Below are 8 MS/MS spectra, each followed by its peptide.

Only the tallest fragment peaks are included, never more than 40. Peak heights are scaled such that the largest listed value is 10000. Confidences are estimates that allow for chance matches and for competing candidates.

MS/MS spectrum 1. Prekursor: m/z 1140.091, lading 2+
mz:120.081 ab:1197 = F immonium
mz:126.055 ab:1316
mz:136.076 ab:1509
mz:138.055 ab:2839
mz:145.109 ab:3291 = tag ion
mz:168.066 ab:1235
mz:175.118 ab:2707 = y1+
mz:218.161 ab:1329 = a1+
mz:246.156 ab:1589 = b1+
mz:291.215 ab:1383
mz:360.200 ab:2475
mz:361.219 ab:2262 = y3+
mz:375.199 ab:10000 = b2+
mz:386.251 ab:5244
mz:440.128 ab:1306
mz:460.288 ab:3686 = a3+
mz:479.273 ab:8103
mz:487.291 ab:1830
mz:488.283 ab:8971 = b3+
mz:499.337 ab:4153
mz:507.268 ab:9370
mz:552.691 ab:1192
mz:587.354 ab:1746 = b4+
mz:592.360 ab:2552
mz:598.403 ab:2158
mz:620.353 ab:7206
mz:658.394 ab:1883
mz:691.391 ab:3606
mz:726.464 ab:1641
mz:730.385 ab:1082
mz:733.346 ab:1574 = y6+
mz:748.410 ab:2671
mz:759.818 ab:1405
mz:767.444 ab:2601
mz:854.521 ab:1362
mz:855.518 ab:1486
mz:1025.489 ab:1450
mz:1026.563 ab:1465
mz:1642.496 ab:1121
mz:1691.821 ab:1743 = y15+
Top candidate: (itraq4)-TEIVPLFTNLASDEQDSVR as its M+1 isotope (confidence 0.90)
Monoisotopic mass: 2277.1610 Da
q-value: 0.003
Protein: Serine/threonine-protein phosphatase 2A 65 kDa regulatory subunit A beta isoform (Ppp2r1b, Q7TNP2)

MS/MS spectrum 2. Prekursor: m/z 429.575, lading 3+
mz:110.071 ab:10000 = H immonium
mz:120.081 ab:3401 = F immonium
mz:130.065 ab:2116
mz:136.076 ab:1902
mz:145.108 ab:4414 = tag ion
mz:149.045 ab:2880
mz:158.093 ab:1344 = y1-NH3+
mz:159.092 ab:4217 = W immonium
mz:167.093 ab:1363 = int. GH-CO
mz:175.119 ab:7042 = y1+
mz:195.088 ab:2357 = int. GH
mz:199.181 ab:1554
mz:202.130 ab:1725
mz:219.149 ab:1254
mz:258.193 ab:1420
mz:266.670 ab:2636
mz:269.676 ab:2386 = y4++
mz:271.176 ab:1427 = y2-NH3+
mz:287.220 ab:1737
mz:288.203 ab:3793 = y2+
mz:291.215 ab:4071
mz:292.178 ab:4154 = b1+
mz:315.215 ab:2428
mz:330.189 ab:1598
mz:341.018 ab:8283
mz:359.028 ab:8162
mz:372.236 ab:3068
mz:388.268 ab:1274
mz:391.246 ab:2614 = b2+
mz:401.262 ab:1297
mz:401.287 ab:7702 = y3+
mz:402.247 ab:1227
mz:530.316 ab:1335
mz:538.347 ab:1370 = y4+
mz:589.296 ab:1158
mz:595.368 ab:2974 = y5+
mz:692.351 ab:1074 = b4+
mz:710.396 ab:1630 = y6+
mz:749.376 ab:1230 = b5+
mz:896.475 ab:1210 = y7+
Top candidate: (itraq4)-FVWN(deam)GHLLR (confidence 0.99)
Monoisotopic mass: 1285.7053 Da
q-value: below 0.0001
Protein: Phosphatidylinositol-3-phosphatase SAC1 (Sacm1l, Q9EP69)

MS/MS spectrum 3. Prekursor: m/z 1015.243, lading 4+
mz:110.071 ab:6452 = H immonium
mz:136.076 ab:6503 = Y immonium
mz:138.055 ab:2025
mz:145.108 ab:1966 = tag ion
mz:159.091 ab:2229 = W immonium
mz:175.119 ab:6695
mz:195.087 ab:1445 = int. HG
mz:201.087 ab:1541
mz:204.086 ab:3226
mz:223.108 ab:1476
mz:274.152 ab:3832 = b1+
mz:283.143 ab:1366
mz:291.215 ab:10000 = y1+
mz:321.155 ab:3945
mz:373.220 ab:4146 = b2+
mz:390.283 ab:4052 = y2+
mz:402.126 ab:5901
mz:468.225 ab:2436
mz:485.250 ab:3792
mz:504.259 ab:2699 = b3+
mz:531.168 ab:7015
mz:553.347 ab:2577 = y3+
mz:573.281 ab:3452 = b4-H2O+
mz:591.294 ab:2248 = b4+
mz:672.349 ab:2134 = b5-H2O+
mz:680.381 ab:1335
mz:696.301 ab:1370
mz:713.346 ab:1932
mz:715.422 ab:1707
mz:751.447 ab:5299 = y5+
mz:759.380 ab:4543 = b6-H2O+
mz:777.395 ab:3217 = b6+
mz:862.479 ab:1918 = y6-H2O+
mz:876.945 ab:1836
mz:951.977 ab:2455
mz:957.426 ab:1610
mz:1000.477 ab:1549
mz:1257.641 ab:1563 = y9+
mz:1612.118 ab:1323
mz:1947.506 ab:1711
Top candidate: (itraq4)-EVMSVSYASTNLEWLHGC(cam)PPPYHTFEEPTYVK(itraq4) as its M+1 isotope (confidence 0.85)
Monoisotopic mass: 4055.9317 Da
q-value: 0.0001

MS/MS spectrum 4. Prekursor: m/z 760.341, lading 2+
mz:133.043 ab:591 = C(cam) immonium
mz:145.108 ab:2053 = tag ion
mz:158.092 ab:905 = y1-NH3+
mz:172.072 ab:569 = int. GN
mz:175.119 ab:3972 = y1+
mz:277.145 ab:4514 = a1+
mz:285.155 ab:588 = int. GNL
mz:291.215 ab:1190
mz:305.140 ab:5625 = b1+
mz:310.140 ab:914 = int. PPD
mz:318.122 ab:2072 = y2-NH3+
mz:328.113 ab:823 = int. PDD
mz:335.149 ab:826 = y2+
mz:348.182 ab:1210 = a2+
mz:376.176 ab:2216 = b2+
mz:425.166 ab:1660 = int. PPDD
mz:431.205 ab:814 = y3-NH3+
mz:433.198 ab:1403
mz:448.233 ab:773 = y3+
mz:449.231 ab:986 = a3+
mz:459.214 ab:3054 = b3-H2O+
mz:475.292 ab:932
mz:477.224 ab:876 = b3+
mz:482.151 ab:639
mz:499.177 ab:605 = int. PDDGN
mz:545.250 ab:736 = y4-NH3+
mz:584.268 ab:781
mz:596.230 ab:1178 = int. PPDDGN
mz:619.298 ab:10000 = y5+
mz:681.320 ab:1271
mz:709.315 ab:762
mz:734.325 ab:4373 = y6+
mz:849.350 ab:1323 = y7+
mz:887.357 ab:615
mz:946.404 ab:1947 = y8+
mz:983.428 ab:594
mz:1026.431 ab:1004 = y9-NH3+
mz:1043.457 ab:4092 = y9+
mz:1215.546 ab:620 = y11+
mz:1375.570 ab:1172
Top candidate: (itraq4)-C(cam)ATPPDDGNLC(cam)R (confidence 0.99)
Monoisotopic mass: 1518.6677 Da
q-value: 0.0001
Protein: Sorbitol dehydrogenase (Sord, Q64442)

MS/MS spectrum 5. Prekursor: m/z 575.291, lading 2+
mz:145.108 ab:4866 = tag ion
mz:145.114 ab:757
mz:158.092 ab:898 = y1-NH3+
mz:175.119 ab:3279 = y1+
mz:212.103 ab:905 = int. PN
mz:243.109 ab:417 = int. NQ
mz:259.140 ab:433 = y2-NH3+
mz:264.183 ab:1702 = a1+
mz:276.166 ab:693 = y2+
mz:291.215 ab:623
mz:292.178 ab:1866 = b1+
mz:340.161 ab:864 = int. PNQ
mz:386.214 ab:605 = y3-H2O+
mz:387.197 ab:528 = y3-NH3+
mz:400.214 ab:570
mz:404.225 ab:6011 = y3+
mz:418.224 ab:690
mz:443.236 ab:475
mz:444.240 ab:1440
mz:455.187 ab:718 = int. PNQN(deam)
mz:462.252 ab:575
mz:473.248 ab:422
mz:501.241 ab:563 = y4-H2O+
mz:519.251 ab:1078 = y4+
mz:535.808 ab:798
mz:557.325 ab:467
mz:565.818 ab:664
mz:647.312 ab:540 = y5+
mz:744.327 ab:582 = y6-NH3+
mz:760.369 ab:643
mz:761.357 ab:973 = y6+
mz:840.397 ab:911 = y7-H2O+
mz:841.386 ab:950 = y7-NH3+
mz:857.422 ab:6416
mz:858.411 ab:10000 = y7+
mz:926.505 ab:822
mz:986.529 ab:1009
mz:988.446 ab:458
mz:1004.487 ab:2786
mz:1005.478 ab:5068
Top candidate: (itraq4)-FPNQN(deam)QTR (confidence 0.99)
Monoisotopic mass: 1148.5696 Da
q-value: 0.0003
Protein: Cytochrome c oxidase subunit 6B2 (Cox6b2, Q80ZN9)

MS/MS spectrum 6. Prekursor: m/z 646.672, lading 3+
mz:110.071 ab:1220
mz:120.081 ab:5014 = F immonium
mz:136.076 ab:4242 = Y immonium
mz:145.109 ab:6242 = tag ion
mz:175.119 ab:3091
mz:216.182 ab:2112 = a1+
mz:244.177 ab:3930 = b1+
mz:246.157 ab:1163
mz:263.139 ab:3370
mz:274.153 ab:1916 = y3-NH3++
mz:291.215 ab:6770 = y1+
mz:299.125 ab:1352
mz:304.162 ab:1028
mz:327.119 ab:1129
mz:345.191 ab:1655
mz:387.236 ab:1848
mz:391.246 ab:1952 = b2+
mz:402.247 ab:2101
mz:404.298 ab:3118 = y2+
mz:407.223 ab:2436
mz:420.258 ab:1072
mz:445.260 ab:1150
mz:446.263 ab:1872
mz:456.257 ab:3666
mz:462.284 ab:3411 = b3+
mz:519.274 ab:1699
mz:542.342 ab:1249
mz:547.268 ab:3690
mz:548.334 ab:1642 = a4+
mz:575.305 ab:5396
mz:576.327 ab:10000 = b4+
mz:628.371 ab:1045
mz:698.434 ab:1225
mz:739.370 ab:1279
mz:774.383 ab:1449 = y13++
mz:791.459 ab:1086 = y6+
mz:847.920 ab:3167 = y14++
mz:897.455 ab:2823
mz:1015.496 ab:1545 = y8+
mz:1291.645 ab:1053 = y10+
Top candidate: (itraq4)-VFANAYLSDLGGC(cam)IK(itraq4) with a sodium ion in place of a proton (+21.982 Da); the site is not settled (confidence 0.90)
Protein: Aldehyde dehydrogenase 1A1 (Aldh1a1, P24549)

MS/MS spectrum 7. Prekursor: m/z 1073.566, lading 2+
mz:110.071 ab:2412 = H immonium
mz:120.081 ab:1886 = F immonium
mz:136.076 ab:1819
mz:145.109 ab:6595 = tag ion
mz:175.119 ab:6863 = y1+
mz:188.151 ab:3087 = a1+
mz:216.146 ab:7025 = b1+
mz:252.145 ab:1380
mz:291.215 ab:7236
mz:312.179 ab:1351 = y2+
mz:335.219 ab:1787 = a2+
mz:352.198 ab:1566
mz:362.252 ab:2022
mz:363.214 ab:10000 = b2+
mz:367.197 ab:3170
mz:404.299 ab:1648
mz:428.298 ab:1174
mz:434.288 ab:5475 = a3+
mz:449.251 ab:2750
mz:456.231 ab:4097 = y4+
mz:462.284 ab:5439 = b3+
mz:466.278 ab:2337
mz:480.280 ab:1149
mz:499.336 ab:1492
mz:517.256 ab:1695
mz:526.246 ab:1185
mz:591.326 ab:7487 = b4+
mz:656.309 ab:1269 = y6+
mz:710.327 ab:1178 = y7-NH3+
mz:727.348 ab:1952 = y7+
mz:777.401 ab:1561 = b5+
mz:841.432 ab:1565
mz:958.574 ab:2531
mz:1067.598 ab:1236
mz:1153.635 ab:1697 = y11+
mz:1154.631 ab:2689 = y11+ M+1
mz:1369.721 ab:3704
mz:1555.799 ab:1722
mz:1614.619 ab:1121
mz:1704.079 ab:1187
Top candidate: (itraq4)-AFVEWSQSLLLAAEGSHR as its M+1 isotope (confidence 0.90); (itraq4)-AFVEWSQ(deam)SLLLAAEGSHR (confidence 0.05)
Monoisotopic mass: 2144.1136 Da
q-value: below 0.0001

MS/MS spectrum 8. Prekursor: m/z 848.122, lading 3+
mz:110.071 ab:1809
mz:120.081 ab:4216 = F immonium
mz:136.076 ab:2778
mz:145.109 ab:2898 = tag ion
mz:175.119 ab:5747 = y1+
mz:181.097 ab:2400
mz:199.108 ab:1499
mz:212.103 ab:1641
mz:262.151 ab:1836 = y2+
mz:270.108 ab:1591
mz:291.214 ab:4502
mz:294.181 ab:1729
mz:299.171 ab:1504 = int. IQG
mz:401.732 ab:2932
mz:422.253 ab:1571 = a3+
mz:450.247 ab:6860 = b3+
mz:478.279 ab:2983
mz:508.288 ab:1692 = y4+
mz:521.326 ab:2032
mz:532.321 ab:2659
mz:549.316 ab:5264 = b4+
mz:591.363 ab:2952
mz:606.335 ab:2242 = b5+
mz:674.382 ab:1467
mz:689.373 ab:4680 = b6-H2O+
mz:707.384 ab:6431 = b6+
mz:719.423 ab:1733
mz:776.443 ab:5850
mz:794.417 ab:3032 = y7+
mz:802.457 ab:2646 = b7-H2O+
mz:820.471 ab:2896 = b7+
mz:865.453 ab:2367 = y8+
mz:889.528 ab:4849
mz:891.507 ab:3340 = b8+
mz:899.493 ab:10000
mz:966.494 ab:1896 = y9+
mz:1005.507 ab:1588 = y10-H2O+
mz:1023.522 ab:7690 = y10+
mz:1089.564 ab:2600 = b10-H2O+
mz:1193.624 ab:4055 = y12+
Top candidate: (itraq4)-SFAVGTLAESIQGLGTASAQFVSR as its M+1 isotope (confidence 0.95); (itraq4)-SFAVGTLAESIQGLGTAASQFVSR as its M+1 isotope (confidence 0.05)
Monoisotopic mass: 2540.3357 Da
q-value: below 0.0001
Protein: Importin-4 (Ipo4, Q8VI75)

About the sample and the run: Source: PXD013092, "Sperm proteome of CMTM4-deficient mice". Source organism: Mus musculus. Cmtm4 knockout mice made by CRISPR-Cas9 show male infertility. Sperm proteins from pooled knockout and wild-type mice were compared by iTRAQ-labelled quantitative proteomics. Sample conditions: material: sperm; itraq mix: Cmtm4 knockout and wild type. Digestion protease: trypsin. Instrument = Q Exactive.